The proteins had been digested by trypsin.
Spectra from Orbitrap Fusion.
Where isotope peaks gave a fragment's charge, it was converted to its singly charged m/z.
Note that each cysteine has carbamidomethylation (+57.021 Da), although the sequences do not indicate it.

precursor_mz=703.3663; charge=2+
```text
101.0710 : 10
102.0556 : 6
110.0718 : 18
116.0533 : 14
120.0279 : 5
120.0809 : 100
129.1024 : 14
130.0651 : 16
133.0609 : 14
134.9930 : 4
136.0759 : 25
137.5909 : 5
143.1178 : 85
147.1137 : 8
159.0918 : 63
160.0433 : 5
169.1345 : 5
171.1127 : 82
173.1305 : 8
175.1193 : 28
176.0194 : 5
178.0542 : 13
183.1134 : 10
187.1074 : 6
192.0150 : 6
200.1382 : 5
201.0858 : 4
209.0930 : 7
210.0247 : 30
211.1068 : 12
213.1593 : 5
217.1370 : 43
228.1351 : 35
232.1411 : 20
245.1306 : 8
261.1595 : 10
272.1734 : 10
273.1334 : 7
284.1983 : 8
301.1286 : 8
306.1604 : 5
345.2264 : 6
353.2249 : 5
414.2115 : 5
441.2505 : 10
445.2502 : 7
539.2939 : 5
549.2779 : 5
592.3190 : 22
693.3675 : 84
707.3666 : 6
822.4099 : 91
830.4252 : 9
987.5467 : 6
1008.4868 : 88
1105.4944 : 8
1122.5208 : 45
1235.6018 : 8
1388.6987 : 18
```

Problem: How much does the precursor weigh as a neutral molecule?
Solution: The value is 1404.718 Da, the product of (m/z − 1.00728) and 2.

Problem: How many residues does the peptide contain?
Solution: Number of residues: 12.

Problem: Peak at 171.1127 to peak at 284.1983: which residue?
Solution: The gap equals 113.0856 and corresponds to leucine or isoleucine (L/I), which has a residue mass of 113.0841.

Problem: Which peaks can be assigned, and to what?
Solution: y1 +R 175.1193, y2 +G 232.1411, y4 +NV 445.2502, y5 +F 592.3190, y6 +T 693.3675, y7 +E 822.4099, y8 +W 1008.4868, y9 +N 1122.5208, y10 +L 1235.6018, b2 +AV 171.1127, b3 +L 284.1983, y9-17 1105.4944, a2 143.1178, int. LN-28 200.1382, int. VL 213.1593, int. LN 228.1351, int. NW-28 273.1334, int. NW 301.1286, int. LNW 414.2115, imm E 102.0556, imm F 120.0809, imm W 159.0918

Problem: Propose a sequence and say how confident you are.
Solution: AVLNWETFNVGR (prob. 99%)